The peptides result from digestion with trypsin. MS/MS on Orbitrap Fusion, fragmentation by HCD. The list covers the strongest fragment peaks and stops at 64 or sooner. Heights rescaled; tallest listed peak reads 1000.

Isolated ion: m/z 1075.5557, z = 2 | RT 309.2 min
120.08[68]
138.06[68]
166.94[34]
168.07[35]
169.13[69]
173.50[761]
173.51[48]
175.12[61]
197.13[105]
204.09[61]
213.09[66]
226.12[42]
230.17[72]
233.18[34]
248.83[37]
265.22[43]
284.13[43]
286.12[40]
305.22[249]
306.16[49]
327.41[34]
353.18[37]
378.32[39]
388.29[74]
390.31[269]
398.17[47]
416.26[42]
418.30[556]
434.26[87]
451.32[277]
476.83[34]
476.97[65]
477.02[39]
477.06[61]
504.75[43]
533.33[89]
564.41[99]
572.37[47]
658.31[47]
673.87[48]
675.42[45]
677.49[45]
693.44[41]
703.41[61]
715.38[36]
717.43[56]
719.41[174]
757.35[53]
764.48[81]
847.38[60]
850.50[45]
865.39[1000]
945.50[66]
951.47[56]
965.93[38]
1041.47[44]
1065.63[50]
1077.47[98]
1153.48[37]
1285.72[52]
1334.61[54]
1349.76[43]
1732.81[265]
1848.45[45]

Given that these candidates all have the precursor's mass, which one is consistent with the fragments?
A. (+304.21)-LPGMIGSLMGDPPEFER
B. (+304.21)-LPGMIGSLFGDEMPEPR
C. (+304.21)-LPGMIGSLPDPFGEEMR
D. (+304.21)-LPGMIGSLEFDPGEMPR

C, peptide (+304.21)-LPGMIGSLPDPFGEEMR.

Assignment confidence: 0.99
Peak labels: 120.08 is Imm-F | 175.12 is y1 | 213.09 is int PD | 286.12 is int PGM | 305.22 is tag ion | 306.16 is y2 | 390.31 is a1 | 418.30 is b1 | 572.37 is b3 | 675.42 is a4 | 703.41 is b4 | 847.38 is y7-H2O | 865.39 is y7 | 1077.47 is y9 | 1285.72 is b10 | 1334.61 is y12 | 1732.81 is y16